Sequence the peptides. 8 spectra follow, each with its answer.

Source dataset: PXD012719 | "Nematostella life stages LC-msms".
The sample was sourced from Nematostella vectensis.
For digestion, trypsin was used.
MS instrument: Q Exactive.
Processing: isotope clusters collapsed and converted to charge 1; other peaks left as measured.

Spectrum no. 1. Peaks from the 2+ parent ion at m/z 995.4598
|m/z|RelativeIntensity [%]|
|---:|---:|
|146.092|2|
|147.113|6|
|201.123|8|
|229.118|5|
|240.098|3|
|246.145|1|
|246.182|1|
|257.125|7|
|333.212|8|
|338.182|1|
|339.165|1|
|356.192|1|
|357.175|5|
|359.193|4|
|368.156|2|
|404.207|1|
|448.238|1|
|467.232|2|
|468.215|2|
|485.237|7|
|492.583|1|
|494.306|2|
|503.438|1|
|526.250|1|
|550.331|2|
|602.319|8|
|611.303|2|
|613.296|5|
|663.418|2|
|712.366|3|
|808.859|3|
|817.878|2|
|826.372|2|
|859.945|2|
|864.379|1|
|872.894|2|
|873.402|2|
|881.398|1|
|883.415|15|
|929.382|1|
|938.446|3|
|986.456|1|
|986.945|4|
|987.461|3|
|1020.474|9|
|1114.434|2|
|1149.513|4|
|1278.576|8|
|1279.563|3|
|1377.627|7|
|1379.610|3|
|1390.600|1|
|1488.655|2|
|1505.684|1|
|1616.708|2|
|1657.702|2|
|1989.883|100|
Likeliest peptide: DLQQQVEEHGSQYDSVK (99%)
Ions assigned:
| m/z | ion |
|---|---|
| 147.113 | y1 |
| 201.123 | a2 |
| 229.118 | b2 |
| 246.182 | y2 |
| 257.125 | internal-QQ |
| 333.212 | y3 |
| 339.165 | b3-H2O |
| 356.192 | internal-QQV |
| 357.175 | b3 |
| 448.238 | y4 |
| 467.232 | b4-H2O |
| 468.215 | b4-NH3 |
| 485.237 | b4 |
| 611.303 | y5 |
| 613.296 | b5 |
| 712.366 | b6 |
| 808.859 | y14-NH3^2 |
| 872.894 | y15-NH3^2 |
| 873.402 | y15-NH3^2 M+1 |
| 881.398 | y15^2 |
| 883.415 | y8 |
| 986.456 | prec-H2O^2 |
| 986.945 | prec-NH3^2 |
| 1020.474 | y9 |
| 1149.513 | y10 |
| 1278.576 | y11 |
| 1377.627 | y12 |
| 1379.610 | b12 |
| 1488.655 | y13-NH3 |
| 1505.684 | y13 |
| 1616.708 | y14-NH3 |
| 1657.702 | b14 |

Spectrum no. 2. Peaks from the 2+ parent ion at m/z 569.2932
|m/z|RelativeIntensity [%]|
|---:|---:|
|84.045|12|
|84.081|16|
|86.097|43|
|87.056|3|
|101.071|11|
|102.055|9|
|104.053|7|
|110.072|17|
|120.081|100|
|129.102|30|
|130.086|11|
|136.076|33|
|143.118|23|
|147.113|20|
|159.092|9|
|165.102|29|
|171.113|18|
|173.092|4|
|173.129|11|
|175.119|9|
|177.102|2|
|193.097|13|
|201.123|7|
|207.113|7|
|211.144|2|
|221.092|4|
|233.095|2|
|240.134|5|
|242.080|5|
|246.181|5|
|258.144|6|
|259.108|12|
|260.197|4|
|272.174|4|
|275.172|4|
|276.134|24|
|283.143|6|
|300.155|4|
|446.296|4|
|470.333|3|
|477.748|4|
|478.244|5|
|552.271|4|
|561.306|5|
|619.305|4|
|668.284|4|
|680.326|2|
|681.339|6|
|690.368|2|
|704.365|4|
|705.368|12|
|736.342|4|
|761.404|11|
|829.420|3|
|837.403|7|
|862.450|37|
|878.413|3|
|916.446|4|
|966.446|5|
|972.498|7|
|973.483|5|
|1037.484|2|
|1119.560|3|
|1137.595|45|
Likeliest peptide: FQTAEDSIVK (99%)
Ions assigned:
| m/z | ion |
|---|---|
| 84.045 | Imm-E-H2O |
| 84.081 | Imm-K-NH3 |
| 86.097 | Imm-L/I |
| 101.071 | Imm-Q |
| 102.055 | Imm-E |
| 120.081 | Imm-F |
| 129.102 | y1-H2O |
| 130.086 | y1-NH3 |
| 147.113 | y1 |
| 246.181 | y2 |
| 259.108 | b2-NH3 |
| 276.134 | b2 |
| 446.296 | y4 |
| 690.368 | y6 |
| 761.404 | y7 |
| 862.450 | y8 |
| 972.498 | y9-H2O |
| 973.483 | y9-NH3 |

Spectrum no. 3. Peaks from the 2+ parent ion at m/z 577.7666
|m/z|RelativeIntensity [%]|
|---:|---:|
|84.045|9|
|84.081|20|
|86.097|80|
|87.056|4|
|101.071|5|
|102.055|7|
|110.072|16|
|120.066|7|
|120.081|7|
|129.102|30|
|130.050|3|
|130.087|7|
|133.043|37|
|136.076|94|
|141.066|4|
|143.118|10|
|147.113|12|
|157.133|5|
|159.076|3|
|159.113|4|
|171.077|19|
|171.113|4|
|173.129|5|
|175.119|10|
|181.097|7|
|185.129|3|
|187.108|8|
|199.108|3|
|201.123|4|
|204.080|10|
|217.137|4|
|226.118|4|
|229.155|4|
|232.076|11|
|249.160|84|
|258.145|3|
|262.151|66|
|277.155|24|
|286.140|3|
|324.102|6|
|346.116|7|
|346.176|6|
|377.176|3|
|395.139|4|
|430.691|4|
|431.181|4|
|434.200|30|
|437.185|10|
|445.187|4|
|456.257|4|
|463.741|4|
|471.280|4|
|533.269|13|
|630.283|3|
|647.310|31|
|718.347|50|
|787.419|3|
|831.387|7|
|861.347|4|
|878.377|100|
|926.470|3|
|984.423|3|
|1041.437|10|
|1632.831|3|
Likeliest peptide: LYC(cam)ANVGDSR (99%)
Ions assigned:
| m/z | ion |
|---|---|
| 86.097 | Imm-L/I |
| 87.056 | Imm-N |
| 133.043 | Imm-C(cam) |
| 136.076 | Imm-Y |
| 175.119 | y1 |
| 204.080 | internal-C(cam)A-CO |
| 232.076 | internal-C(cam)A |
| 249.160 | a2 |
| 262.151 | y2 |
| 277.155 | b2 |
| 324.102 | internal-YC(cam) |
| 346.116 | internal-C(cam)AN |
| 377.176 | y3 |
| 395.139 | internal-YC(cam)A |
| 430.691 | y8-H2O^2 |
| 431.181 | y8-NH3^2 |
| 434.200 | y4 |
| 437.185 | b3 |
| 445.187 | internal-C(cam)ANV |
| 533.269 | y5 |
| 630.283 | y6-NH3 |
| 647.310 | y6 |
| 718.347 | y7 |
| 861.347 | y8-NH3 |
| 878.377 | y8 |
| 1041.437 | y9 |

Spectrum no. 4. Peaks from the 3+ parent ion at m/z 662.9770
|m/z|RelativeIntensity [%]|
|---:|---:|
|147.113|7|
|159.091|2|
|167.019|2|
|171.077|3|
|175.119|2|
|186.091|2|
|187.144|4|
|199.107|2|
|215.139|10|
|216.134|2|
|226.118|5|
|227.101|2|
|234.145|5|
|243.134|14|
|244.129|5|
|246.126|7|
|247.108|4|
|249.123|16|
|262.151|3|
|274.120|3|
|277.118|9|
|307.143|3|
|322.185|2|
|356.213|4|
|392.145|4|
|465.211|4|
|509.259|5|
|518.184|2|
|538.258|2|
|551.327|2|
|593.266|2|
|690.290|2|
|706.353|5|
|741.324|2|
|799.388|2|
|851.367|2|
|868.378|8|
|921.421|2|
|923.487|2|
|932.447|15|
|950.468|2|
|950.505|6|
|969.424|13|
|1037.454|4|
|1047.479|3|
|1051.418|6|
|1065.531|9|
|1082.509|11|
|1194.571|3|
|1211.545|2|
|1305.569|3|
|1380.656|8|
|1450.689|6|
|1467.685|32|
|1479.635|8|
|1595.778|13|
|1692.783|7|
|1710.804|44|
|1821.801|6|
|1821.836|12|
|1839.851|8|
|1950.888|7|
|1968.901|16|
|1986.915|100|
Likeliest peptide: QYEDYKLDPELQSAC(cam)K (90%)
Ions assigned:
| m/z | ion |
|---|---|
| 147.113 | y1 |
| 274.120 | b2-H2O |
| 307.143 | y2 |
| 465.211 | y4 |
| 518.184 | b4-H2O |
| 593.266 | y5 |
| 706.353 | y6 |
| 921.421 | y15-NH3^2 |
| 932.447 | y8 |
| 1037.454 | b8-H2O |
| 1047.479 | y9 |
| 1986.915 | prec |

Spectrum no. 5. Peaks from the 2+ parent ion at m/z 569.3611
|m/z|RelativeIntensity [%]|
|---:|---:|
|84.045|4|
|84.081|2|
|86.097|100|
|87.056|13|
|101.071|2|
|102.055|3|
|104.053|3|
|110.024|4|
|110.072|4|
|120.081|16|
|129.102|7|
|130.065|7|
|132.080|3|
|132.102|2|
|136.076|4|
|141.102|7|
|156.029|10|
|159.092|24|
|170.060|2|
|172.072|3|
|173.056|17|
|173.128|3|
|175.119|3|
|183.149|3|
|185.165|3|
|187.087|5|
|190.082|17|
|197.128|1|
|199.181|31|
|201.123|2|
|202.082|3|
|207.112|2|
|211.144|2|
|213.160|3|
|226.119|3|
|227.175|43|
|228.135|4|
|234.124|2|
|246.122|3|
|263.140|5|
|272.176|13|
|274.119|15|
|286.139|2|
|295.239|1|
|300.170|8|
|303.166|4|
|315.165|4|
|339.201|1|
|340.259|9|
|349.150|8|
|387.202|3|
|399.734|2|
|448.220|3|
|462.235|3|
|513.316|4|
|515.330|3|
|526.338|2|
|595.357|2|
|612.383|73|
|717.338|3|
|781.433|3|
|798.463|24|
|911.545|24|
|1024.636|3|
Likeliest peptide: LLLWPQIRV (99%)
Ions assigned:
| m/z | ion |
|---|---|
| 84.045 | Imm-Q-NH3 |
| 86.097 | Imm-L/I |
| 101.071 | Imm-Q |
| 159.092 | Imm-W |
| 199.181 | a2 |
| 226.119 | internal-PQ |
| 227.175 | b2 |
| 272.176 | internal-LW-CO |
| 300.170 | internal-LW |
| 339.201 | internal-PQI |
| 340.259 | b3 |
| 399.734 | y6^2 |
| 515.330 | y4 |
| 526.338 | b4 |
| 595.357 | y5-NH3 |
| 612.383 | y5 |
| 781.433 | y6-NH3 |
| 798.463 | y6 |
| 911.545 | y7 |
| 1024.636 | y8 |

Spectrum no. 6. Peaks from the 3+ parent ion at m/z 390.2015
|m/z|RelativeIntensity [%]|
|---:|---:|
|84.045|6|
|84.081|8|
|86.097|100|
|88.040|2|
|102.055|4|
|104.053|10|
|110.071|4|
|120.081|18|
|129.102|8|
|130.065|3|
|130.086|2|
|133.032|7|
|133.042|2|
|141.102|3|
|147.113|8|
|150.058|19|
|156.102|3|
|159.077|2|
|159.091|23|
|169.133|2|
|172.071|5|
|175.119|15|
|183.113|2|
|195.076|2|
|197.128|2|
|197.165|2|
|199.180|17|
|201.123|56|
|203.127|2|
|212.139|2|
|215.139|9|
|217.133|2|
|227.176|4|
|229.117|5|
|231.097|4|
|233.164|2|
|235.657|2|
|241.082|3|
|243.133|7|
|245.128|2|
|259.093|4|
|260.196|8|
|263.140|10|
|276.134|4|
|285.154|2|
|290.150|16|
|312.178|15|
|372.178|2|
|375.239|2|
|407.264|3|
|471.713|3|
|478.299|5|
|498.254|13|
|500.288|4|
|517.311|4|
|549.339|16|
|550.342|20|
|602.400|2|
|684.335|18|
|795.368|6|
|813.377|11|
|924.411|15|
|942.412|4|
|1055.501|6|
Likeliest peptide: LLEEWWHR (99%)
Ions assigned:
| m/z | ion |
|---|---|
| 84.045 | Imm-E-H2O |
| 86.097 | Imm-L/I |
| 102.055 | Imm-E |
| 110.071 | Imm-H |
| 159.091 | Imm-W |
| 175.119 | y1 |
| 199.180 | a2 |
| 215.139 | internal-LE-CO |
| 227.176 | b2 |
| 231.097 | internal-EE-CO |
| 241.082 | internal-EE-H2O |
| 243.133 | internal-LE |
| 259.093 | internal-EE |
| 312.178 | y2 |
| 372.178 | internal-LEE |
| 471.713 | y6^2 |
| 498.254 | y3 |
| 684.335 | y4 |
| 795.368 | y5-H2O |
| 813.377 | y5 |
| 924.411 | y6-H2O |
| 942.412 | y6 |
| 1055.501 | y7 |

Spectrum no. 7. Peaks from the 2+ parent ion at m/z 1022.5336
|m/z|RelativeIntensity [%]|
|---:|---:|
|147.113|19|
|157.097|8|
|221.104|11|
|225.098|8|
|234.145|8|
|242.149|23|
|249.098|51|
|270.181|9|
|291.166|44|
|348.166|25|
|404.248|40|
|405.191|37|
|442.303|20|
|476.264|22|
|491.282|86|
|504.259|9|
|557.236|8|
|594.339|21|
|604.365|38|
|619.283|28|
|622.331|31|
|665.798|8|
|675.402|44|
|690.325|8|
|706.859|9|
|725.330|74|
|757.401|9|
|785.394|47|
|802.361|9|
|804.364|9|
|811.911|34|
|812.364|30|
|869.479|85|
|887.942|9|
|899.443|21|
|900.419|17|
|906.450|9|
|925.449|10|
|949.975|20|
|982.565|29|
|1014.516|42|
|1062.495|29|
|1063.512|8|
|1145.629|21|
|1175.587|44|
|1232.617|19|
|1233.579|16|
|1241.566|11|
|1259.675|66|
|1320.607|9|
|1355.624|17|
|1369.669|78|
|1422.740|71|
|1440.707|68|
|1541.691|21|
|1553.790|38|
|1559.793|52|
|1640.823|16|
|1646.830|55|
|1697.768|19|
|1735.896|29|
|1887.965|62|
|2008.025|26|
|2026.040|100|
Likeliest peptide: GVLQSHYNYIGHALSLGSK (99%)
Ions assigned:
| m/z | ion |
|---|---|
| 147.113 | y1 |
| 157.097 | b2 |
| 225.098 | internal-SH |
| 234.145 | y2 |
| 242.149 | internal-LQ |
| 270.181 | b3 |
| 291.166 | y3 |
| 404.248 | y4 |
| 491.282 | y5 |
| 594.339 | a6 |
| 604.365 | y6 |
| 622.331 | b6 |
| 675.402 | y7 |
| 757.401 | a7 |
| 785.394 | b7 |
| 811.911 | b15-H2O^2 |
| 869.479 | y9 |
| 887.942 | y16^2 |
| 899.443 | b8 |
| 982.565 | y10 |
| 1062.495 | b9 |
| 1145.629 | y11 |
| 1175.587 | b10 |
| 1232.617 | b11 |
| 1259.675 | y12 |
| 1369.669 | b12 |
| 1422.740 | y13 |
| 1440.707 | b13 |
| 1553.790 | b14 |
| 1559.793 | y14 |
| 1640.823 | b15 |
| 1646.830 | y15 |
| 1735.896 | b16-H2O |
| 1887.965 | y17 |

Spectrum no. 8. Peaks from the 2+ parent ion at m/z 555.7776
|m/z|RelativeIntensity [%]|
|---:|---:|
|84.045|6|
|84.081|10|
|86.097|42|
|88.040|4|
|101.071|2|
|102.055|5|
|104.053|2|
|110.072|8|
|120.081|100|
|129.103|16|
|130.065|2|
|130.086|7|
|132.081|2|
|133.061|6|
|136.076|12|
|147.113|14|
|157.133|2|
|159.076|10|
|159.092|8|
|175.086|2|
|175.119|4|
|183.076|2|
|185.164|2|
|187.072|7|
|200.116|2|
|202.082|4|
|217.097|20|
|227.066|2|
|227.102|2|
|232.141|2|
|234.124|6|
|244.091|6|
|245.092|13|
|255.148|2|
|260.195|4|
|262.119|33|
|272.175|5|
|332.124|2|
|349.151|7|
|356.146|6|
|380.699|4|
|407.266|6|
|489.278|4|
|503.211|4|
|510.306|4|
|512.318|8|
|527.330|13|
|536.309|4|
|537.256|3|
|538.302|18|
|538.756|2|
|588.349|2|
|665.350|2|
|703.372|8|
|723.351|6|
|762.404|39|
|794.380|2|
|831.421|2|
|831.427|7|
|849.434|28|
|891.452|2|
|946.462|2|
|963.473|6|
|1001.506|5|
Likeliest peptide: FNSPEEFLK (99%)
Ions assigned:
| m/z | ion |
|---|---|
| 84.045 | Imm-E-H2O |
| 84.081 | Imm-K-NH3 |
| 86.097 | Imm-L/I |
| 102.055 | Imm-E |
| 120.081 | Imm-F |
| 129.103 | y1-H2O |
| 130.086 | y1-NH3 |
| 147.113 | y1 |
| 202.082 | internal-NS |
| 227.102 | internal-PE |
| 234.124 | a2 |
| 245.092 | b2-NH3 |
| 260.195 | y2 |
| 262.119 | b2 |
| 332.124 | b3-NH3 |
| 349.151 | b3 |
| 356.146 | internal-PEE |
| 407.266 | y3 |
| 503.211 | internal-PEEF |
| 536.309 | y4 |
| 665.350 | y5 |
| 762.404 | y6 |
| 831.427 | y7-H2O |
| 849.434 | y7 |
| 963.473 | y8 |